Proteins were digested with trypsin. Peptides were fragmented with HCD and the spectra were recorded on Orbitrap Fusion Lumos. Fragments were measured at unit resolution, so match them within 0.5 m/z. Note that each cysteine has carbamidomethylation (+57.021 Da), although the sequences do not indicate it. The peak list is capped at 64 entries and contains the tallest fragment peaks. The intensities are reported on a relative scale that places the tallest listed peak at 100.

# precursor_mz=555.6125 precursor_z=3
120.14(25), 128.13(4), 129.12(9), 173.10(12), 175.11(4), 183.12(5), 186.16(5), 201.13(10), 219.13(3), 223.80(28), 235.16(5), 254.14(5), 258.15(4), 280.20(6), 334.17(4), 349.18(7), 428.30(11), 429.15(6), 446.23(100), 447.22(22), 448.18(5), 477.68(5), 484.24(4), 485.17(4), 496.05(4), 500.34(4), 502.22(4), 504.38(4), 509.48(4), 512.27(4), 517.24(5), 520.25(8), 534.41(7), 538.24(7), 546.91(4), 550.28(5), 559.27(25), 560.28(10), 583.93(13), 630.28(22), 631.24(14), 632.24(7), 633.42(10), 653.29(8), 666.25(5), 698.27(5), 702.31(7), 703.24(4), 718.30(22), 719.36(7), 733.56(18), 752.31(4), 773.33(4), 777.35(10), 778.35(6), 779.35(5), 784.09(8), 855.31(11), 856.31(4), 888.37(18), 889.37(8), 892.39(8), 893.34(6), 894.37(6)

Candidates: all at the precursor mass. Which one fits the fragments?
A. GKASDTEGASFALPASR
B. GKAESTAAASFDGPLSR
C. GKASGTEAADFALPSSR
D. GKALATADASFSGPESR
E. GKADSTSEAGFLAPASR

C - GKASGTEAADFALPSSR.

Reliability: very high, 99%
Fragment ions:
129.12 b3 2+
186.16 b2
201.13 b5 2+
223.80 y4 2+
349.18 y3
446.23 y4
447.22 y4 M+1
484.24 b6-H2O
485.17 b6-NH3
502.22 b6
559.27 y5
560.28 y5 M+1
630.28 y6
773.33 b9
777.35 y7
778.35 y7 M+1
888.37 b10
889.37 b10 M+1
892.39 y8
893.34 y8 M+1